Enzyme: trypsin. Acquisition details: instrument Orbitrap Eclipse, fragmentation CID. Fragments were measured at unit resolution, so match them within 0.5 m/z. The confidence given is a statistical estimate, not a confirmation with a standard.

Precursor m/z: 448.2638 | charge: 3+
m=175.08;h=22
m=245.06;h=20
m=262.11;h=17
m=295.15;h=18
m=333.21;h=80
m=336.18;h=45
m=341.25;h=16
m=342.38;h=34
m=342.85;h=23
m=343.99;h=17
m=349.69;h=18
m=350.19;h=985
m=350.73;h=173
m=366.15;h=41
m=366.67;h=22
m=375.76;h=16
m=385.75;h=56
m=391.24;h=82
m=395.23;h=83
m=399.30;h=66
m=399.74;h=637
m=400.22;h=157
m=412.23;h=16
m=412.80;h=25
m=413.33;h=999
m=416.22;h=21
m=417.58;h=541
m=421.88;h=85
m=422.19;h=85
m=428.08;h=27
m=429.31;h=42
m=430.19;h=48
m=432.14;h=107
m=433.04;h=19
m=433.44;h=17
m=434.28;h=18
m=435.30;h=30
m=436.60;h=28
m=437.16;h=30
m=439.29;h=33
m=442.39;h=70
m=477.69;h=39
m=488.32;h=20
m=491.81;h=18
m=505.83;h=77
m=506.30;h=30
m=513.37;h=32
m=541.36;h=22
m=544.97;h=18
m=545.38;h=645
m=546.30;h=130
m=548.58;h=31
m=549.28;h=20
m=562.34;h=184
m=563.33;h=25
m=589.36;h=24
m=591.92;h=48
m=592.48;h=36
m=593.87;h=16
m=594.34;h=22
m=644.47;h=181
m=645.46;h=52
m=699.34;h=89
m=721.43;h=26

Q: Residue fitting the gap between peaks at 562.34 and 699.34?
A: The gap is 137.00, which matches histidine (H), residue mass 137.06.

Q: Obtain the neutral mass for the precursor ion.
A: With 1.00728 as the proton mass, (m/z − 1.00728) × 3 = 1341.770 Da.

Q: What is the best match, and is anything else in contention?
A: [+304.2071]-GAEHVVLASR
Assignment confidence: 99%

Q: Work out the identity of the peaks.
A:
y1	175.08
y3	333.21
b4 2+	350.19
b5 2+	399.74
y4-NH3	429.31
b7 2+	505.83
b8 2+	541.36
y5	545.38
y5 iso1	546.30
b3	562.34
b3 iso1	563.33
y6	644.47
y6 iso1	645.46
b4	699.34

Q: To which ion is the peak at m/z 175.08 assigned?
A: Assignment for m/z 175.08: y1, i.e. the last residue (R), charge 1+.

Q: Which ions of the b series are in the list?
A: b3, b4, b5, b7 and b8.

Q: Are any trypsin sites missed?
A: The peptide contains none.